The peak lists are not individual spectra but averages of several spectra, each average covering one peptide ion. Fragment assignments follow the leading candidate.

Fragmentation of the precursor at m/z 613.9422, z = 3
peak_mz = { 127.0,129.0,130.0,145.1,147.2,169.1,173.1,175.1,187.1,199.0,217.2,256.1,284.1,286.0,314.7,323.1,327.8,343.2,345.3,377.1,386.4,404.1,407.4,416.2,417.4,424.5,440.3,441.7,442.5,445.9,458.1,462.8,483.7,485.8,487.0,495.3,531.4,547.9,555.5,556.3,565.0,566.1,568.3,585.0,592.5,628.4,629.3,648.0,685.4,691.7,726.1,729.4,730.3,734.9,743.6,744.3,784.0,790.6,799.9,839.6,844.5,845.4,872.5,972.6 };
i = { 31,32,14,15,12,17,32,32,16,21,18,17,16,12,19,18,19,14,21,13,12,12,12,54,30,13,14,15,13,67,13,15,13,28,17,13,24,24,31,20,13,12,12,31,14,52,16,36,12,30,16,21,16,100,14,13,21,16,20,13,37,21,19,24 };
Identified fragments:
m/z 175.1: y1
m/z 345.3: y3
m/z 173.1: y3^2+
m/z 416.2: y4
m/z 531.4: y5
m/z 628.4: y6
m/z 314.7: y6^2+
m/z 729.4: y7
m/z 844.5: y8
m/z 972.6: y9
m/z 585.0: y11^2+
m/z 445.9: y12^3+
m/z 784.0: y15^2+
m/z 145.1: b2
m/z 556.3: b11^2+
m/z 648.0: y13-98^2+
m/z 734.9: y15-98^2+
m/z 629.3: y6 M+1
m/z 845.4: y8 M+1
Best hit: GSESSGS[Phospho]PVKDTPDAGIR (0.98)
PTMs: phosphorylation on S7 | Formula: C71H119N22O33P | Theoretical neutral mass: 1838.8048 Da

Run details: The analysed material came from Zea mays. The fragments were produced by HCD. Low-resolution MS/MS; allow 0.5 m/z on fragment masses.